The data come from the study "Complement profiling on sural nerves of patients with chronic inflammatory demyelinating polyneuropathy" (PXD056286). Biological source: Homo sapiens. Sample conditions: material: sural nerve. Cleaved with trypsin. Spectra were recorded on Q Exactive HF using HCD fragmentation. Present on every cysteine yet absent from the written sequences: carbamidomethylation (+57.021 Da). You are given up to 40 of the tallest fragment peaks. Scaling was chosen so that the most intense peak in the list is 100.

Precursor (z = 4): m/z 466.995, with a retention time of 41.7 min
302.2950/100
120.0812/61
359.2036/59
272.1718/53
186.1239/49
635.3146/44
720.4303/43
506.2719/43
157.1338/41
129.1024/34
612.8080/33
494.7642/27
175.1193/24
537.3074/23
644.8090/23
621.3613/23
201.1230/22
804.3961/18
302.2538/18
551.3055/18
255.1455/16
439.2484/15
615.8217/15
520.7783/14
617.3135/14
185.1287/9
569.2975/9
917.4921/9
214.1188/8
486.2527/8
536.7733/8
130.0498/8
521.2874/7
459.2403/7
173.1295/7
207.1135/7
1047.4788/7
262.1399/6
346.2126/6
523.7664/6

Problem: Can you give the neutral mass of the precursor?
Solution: The neutral mass is 1863.951 Da, from (m/z − 1.00728) × 4.

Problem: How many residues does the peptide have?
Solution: It contains 15 residues.

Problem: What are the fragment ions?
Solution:
m/z 175.12: y(1)
m/z 272.17: y(2)
m/z 359.20: y(3)
m/z 506.27: y(4)
m/z 635.31: y(5)
m/z 185.13: b(2)
m/z 494.76: b(8)^2
m/z 551.31: b(9)^2
m/z 615.82: b(10)^2
m/z 255.15: y(2)-17
m/z 486.25: b(8)-17^2
m/z 157.13: a(2)
m/z 120.08: immonium F

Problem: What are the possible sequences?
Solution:
* ALKDERFQLEEFSPR: near certain

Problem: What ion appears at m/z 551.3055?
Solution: Ion: b(9)^2. m/z: 551.3055. Corresponds to the first 9 residues (ALKDERFQL), charge 2+.

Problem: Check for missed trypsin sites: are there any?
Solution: n = 2; after K3 and R6.

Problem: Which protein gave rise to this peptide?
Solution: Cell adhesion molecule 4 (CADM4, Q8NFZ8), residues 71 to 85.

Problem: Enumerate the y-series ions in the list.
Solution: y1, y2, y3, y4 and y5.